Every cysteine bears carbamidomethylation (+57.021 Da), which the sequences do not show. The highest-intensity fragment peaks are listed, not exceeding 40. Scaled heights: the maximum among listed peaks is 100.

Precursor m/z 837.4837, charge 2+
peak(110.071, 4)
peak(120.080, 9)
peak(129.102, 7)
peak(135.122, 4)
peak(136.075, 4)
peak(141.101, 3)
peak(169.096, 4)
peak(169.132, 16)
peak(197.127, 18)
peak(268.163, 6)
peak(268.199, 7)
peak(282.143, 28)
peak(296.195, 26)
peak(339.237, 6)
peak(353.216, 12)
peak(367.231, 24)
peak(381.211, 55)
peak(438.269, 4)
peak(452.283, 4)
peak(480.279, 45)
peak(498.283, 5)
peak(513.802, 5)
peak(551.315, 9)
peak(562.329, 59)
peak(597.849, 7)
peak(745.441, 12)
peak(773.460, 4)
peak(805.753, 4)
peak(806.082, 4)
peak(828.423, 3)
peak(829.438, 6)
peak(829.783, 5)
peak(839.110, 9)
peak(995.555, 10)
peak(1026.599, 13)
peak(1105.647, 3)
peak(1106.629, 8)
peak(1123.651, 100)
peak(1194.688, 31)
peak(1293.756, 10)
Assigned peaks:
ion	m/z
y1-H2O	129.102
int(AP-CO)	141.101
int(AP)	169.096
int(PV-CO)	169.132
int(PV)	197.127
int(APV)	268.163
b3	282.143
int(PVV)	296.195
a4	353.216
int(APVV)	367.231
b4	381.211
a5	452.283
b5	480.279
y10++	513.802
b6	551.315
y11++	562.329
y12++	597.849
y15++	745.441
y7	773.460
y10	1026.599
y11-H2O	1105.647
y11-NH3	1106.629
y11	1123.651
y12	1194.688
y13	1293.756
Suggested sequence: [Acetyl]-AAPVVAPPGVVVSRANK
Confidence: 90%
Alternatives: n/a
Elemental formula: C75H128N22O21
Calculated monoisotopic mass: 1672.9624 Da
Error: -5.7 ppm
Share of listed intensity explained: 86%
Cleavages seen: 7 of 16
Observed mass: 1672.953 Da

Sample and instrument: The biological source of the sample is Homo sapiens. Peptides were generated by digestion with trypsin. Fragmentation method: HCD.